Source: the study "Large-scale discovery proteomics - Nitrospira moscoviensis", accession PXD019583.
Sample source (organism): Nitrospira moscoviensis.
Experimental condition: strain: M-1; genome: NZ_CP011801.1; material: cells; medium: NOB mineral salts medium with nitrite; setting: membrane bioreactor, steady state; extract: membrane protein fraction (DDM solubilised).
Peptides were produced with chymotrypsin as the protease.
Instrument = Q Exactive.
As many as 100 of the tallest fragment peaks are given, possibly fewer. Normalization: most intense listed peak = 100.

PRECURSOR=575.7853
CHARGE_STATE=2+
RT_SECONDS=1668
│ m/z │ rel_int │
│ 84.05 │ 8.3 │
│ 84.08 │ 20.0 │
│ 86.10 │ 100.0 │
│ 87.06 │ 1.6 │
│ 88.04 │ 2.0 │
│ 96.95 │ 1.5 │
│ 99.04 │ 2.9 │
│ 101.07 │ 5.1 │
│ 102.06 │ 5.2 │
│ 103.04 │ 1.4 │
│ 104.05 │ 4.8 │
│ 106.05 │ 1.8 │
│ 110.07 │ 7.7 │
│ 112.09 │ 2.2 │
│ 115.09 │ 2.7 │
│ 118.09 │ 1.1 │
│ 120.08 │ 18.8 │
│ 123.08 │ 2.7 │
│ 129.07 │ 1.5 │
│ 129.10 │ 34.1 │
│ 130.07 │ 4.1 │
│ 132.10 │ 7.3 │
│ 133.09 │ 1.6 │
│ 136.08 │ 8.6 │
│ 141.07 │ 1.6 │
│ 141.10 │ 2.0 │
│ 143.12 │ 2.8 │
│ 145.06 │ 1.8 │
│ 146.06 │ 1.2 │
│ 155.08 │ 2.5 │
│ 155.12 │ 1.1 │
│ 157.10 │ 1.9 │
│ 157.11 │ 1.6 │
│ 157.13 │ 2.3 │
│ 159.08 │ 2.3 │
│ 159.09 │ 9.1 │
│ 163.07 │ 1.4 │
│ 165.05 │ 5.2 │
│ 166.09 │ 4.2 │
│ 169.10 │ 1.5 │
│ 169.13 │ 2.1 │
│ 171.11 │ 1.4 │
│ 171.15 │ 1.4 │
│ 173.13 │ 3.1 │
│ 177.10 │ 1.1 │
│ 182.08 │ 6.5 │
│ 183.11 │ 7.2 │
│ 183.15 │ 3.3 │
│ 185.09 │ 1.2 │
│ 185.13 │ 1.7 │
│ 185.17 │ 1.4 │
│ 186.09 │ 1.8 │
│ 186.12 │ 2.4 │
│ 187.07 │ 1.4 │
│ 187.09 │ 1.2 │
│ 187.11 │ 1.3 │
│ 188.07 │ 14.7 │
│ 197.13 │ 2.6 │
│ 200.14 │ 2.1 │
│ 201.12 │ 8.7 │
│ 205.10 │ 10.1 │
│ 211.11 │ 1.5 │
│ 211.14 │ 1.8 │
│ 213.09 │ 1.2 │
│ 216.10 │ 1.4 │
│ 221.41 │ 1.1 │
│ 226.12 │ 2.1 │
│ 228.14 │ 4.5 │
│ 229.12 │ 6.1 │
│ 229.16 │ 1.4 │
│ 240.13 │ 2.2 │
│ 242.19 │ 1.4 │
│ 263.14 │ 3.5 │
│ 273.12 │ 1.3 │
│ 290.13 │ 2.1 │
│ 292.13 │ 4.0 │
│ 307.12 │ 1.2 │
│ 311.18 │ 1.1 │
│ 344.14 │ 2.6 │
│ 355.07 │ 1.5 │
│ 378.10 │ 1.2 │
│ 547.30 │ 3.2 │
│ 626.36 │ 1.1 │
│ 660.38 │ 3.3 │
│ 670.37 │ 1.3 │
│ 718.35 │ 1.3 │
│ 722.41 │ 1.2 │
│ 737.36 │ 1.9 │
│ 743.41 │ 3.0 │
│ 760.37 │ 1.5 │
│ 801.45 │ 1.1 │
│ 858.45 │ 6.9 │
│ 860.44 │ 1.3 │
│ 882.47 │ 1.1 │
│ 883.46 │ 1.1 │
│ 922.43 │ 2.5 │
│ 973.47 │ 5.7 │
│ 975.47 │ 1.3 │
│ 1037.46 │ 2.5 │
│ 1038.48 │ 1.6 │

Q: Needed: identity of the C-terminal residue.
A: Tryptophan, symbol W.

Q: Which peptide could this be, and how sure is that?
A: LDDM[Oxidation]LRVSW
Match confidence: secure

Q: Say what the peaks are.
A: {"Imm-L/I": 86.10, "Imm-D": 88.04, "Imm-M": 104.05, "Imm-R-NH3": 112.09, "Imm-W": 159.09, "y1-H2O": 187.09, "a2": 201.12, "y1": 205.10, "b2-H2O": 211.11, "b2": 229.12, "y2": 292.13, "b3": 344.14, "DDM[Oxidation] internal": 378.10, "y4": 547.30, "y5": 660.38, "b6": 760.37, "y7-CH4SO": 858.45, "b8-CH4SO": 882.47, "y7": 922.43, "y8-CH4SO": 973.47, "y8": 1037.46}

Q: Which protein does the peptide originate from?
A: Putative Nitrite oxidoreductase, alpha subunit (NITMOv2_4033, A0A0K2GIJ5), residues 166 to 174 (shared; other genes: 4).